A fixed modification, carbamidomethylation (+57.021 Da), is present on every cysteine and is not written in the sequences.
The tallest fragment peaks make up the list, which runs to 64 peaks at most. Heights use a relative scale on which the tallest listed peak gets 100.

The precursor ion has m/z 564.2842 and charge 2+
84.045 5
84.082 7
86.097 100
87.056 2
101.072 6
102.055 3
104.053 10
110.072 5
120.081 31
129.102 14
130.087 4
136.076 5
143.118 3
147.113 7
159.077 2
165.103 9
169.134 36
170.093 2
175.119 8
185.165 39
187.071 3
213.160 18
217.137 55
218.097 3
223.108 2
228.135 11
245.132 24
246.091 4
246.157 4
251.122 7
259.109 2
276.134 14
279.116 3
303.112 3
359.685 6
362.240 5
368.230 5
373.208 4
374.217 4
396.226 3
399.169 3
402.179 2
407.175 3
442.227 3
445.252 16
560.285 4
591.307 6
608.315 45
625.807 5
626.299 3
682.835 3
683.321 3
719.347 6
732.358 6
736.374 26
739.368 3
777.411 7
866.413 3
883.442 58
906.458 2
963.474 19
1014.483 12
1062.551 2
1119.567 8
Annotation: y_1 at 175.119, y_2 at 246.157, y_3 at 374.217, y_4 at 445.252, y_5 at 608.315, y_6 at 736.374, y_7 at 883.442, y_7^2 at 442.227, y_8 at 1014.483, b_2 at 245.132, b_5 at 683.321, y_6-NH3 at 719.347, y_7-NH3 at 866.413, a_2 at 217.137, internal-MF-CO at 251.122, internal-FQ at 276.134, internal-MF at 279.116, internal-MFQ at 407.175, immonium Q-NH3 at 84.045, immonium L/I at 86.097, immonium Q at 101.072, immonium M at 104.053, immonium F at 120.081, immonium Y at 136.076
Peptide call: IMFQYAQAR, 0.99
Molecular formula: C51H78N14O13S
Theoretical neutral mass: 1126.5593 Da
Precursor error: -4.9 ppm
Cleavages seen: 8 of 8
Observed mass: 1126.554 Da
Order not fixed by the main ion series: none

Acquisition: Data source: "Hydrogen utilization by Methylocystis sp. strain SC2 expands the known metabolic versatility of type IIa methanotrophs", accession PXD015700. The analysed material came from Methylocystis hydrogenophila. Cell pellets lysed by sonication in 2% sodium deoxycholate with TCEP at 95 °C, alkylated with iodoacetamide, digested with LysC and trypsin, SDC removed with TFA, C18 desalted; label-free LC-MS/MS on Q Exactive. The peptides result from digestion with trypsin. For these measurements the instrument was Q Exactive.